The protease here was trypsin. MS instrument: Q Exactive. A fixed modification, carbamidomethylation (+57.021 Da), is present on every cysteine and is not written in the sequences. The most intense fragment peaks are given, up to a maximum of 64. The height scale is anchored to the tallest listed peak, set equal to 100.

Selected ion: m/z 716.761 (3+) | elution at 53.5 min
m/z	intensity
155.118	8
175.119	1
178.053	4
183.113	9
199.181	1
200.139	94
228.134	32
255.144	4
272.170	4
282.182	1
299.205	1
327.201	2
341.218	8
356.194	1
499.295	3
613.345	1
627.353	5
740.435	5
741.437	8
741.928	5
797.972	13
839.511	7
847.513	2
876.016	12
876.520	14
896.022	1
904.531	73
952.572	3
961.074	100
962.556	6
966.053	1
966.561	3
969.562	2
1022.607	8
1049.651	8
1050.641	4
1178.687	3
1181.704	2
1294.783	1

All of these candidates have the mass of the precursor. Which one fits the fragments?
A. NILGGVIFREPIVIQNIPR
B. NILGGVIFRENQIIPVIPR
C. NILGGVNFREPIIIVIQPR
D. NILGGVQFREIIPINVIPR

It's A: NILGGVIFREPIVIQNIPR.

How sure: confident
Fragment annotation:
| m/z | ion |
|---|---|
| 175.12 | y1 |
| 200.14 | a2 |
| 228.13 | b2 |
| 255.14 | y2-NH3 |
| 272.17 | y2 |
| 327.20 | int(LGGV) |
| 341.22 | b3 |
| 356.19 | int(IQN) |
| 499.30 | y4 |
| 627.35 | y5 |
| 740.44 | y6 |
| 741.44 | y12(2+) |
| 797.97 | y13(2+) |
| 839.51 | y7 |
| 847.51 | y14(2+) |
| 876.02 | y15(2+) |
| 876.52 | y15(2+) 13C |
| 896.02 | y16-NH3(2+) |
| 904.53 | y16(2+) |
| 952.57 | b9-H2O |
| 961.07 | y17(2+) |
| 1049.65 | y9 |
| 1178.69 | y10 |